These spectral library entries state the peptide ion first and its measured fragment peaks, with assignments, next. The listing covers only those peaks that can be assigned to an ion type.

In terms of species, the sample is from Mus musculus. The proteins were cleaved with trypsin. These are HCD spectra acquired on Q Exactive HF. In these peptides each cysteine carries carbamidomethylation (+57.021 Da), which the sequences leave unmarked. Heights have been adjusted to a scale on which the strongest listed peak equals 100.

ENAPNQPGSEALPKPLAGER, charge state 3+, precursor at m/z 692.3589
158.093(5%)(y1-NH3+) 175.119(28%)(y1+) 224.103(4%)(int(PGS-H2O)) 226.082(38%)(b2-H2O+)
242.113(8%)(int(PGS)) 244.093(29%)(b2+) 270.109(5%)(int(SEA-H2O)) 288.120(6%)(int(SEA))
297.120(6%)(b3-H2O+) 315.130(4%)(b3+) 340.162(31%)(int(PNQ)) 361.185(8%)(y3+)
371.156(6%)(int(PGSE)) 432.221(9%)(y4+) 442.194(13%)(int(PGSEA)) 555.278(8%)(int(PGSEAL))
642.359(47%)(y6+) 711.393(10%)(y14++) 711.893(11%)(y14++ 13C) 770.453(6%)(y7+)
867.507(100%)(y8+) 980.590(12%)(y9+) 1051.628(10%)(y10+) 1180.661(5%)(y11+)
1324.720(5%)(y13+) 1325.731(5%)(y13+ 13C) 1421.784(20%)(y14+) 1422.782(21%)(y14+ 13C)
Confidence: 0.99